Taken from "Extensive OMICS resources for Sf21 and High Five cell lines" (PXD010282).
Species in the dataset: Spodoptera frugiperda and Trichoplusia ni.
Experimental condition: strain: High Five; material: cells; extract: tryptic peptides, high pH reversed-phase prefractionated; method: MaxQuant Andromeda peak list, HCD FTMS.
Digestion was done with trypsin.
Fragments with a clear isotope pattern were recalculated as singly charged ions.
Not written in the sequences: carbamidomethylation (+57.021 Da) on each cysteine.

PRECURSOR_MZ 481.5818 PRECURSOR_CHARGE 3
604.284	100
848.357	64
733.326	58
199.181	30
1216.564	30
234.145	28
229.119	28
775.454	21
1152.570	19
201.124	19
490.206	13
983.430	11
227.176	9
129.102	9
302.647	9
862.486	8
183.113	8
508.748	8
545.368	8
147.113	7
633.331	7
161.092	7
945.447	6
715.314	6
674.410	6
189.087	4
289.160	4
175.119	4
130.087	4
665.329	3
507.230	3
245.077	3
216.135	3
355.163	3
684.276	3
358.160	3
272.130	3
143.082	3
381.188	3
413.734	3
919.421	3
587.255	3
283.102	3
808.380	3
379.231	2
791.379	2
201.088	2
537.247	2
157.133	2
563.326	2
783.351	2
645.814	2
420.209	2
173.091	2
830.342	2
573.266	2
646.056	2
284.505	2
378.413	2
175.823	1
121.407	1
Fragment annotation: 129.102 is y1-H2O | 130.087 is y1-NH3 | 147.113 is y1 | 199.181 is a2 | 216.135 is y2-H2O | 227.176 is b2 | 234.145 is y2 | 420.209 is y4 | 508.748 is y9 2+ | 573.266 is y10 2+ | 633.331 is y12-CH4SO 2+ | 665.329 is y12 2+ | 808.380 is y7 | 945.447 is y8 | 1152.570 is y11-CH4SO | 1216.564 is y11
Best candidate: LLAEAHQM[Oxidation]LADSK
Estimated confidence: very high, 99%
Molecular formula: C61H103N17O21S; Calculated mass: 1441.7235 Da; Bonds covered: 9 of 12; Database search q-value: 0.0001; Neutral mass: 1441.724 Da